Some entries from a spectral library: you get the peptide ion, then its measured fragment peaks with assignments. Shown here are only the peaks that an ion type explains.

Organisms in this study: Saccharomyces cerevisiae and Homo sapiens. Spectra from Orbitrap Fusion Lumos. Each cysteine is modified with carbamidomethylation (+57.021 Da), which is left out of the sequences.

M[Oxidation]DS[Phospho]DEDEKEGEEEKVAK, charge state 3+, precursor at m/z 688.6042
- 199.07 ... 50 "b2-CH4SO"
- 200.14 ... 11 "y2-H2O"
- 218.15 ... 59 "y2"
- 240.13 ... 31 "internal EK-H2O"
- 258.15 ... 12 "internal EK"
- 263.07 ... 70 "b2"
- 317.22 ... 19 "y3"
- 332.09 ... 17 "b3-H3PO4"
- 445.24 ... 14 "y8^2+"
- 445.32 ... 18 "y4"
- 447.12 ... 11 "b4-H3PO4"
- 500.75 ... 11 "y9-H2O^2+"
- 509.76 ... 10 "y9^2+"
- 573.81 ... 26 "y10^2+"
- 574.36 ... 23 "y5"
- 629.32 ... 23 "y11-H2O^2+"
- 638.33 ... 37 "y11^2+"
- 655.95 ... 56 "p-H3PO4^3+"
- 667.27 ... 22 "p-CH4SO^3+"
- 691.19 ... 15 "b6-H3PO4"
- 695.84 ... 31 "y12^2+"
- 703.40 ... 27 "y6"
- 751.35 ... 18 "y13-H2O^2+"
- 760.36 ... 32 "y13^2+"
- 789.17 ... 11 "b6"
- 817.88 ... 34 "y14^2+"
- 820.23 ... 15 "b7-H3PO4"
- 832.44 ... 13 "y7"
- 852.39 ... 100 "y15-H3PO4^2+"
- 889.46 ... 82 "y8"
- 901.38 ... 20 "y15^2+"
- 909.90 ... 50 "y16-H3PO4^2+"
- 1000.50 ... 17 "y9-H2O"
- 1018.51 ... 68 "y9"
- 1146.60 ... 11 "y10"
Probability correct: 99%

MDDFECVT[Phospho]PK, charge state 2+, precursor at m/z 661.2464
- 120.08 ... 28 "imm. F"
- 129.10 ... 100 "y1-H2O"
- 130.09 ... 16 "y1-NH3"
- 147.11 ... 43 "y1"
- 219.08 ... 21 "a2"
- 244.17 ... 47 "y2"
- 247.08 ... 26 "b2"
- 327.20 ... 27 "y3-H3PO4"
- 362.10 ... 55 "b3"
- 425.18 ... 21 "y3"
- 715.35 ... 17 "y6-H3PO4"
- 813.33 ... 28 "y6"
- 977.44 ... 21 "y8-H3PO4"
- 1075.43 ... 41 "y8"
- 1076.42 ... 18 "y8 13C"
- 1092.48 ... 37 "y9-H3PO4"
- 1190.44 ... 31 "y9"
- 1191.45 ... 34 "y9 13C"
Probability correct: 99%